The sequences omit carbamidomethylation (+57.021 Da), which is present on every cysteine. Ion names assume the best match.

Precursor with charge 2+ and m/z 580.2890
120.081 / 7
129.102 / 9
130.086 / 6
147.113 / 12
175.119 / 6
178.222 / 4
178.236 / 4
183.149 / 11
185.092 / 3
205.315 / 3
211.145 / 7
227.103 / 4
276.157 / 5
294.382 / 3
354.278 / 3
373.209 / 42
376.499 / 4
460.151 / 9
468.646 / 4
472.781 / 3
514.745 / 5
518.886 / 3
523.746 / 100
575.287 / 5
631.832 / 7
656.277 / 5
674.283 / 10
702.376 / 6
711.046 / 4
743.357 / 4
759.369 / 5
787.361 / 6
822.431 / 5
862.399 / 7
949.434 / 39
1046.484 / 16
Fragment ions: [(147.11, "y1"), (276.16, "y2"), (373.21, "y3"), (702.38, "y6"), (862.40, "y7"), (949.43, "y8"), (1046.48, "y9"), (523.75, "y9(2+)"), (211.15, "b2"), (674.28, "b6"), (787.36, "b7"), (129.10, "y1-H2O"), (130.09, "y1-NH3"), (514.75, "y9-H2O(2+)"), (656.28, "b6-H2O"), (183.15, "a2"), (759.37, "a7"), (185.09, "internal PS"), (227.10, "internal PE"), (460.15, "internal PSCD")]
Top hit: LPSCDTIPEK
Confidence in the match: 99%
Also possible: none close
Formula: C49H82N12O18S
Calculated mass: 1158.5591 Da
Precursor mass error: +3.8 ppm
Explained intensity: 82%
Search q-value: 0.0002
Residues whose order the peaks leave open: D5-T6

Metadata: The sample was digested using trypsin. Tandem mass spectra were obtained on Orbitrap Fusion Lumos by means of HCD fragmentation.